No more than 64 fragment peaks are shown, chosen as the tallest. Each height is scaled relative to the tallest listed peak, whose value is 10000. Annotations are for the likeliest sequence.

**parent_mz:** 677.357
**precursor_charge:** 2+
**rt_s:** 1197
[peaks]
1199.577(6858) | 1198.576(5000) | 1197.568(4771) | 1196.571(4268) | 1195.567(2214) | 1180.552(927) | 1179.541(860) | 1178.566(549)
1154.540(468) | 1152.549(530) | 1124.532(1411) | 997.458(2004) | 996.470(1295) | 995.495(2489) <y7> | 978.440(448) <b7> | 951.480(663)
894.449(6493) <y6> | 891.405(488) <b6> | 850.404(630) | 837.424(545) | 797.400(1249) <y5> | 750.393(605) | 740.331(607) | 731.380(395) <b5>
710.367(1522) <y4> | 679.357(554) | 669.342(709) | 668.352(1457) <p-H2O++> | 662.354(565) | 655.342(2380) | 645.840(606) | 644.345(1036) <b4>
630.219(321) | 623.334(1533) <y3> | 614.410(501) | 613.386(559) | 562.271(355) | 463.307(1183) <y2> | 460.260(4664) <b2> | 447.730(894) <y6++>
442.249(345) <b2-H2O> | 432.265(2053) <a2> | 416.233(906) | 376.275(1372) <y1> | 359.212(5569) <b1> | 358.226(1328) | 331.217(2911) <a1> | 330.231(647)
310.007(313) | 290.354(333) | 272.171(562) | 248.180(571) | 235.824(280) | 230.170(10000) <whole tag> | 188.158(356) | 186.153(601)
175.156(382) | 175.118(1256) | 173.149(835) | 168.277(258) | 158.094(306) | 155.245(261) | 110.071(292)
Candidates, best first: {"[TMT6plex]-ETPSSC[Carbamidomethyl]SK[TMT6plex]": "firm, 99%"}
Molecular formula: C50[13C]8H98N12[15N]2O20S; Calculated mass: 1352.7012 Da
Probable co-eluting peptide: [TMT6plex]-QFSSASSQQR (2+), giving y1 175.118, b4 679.357, b5 750.393, b6 837.424, y8 850.404

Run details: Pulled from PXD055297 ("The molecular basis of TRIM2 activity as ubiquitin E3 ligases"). The study's record names Homo sapiens and Mus musculus. The protease used was trypsin. The data were collected using HCD fragmentation.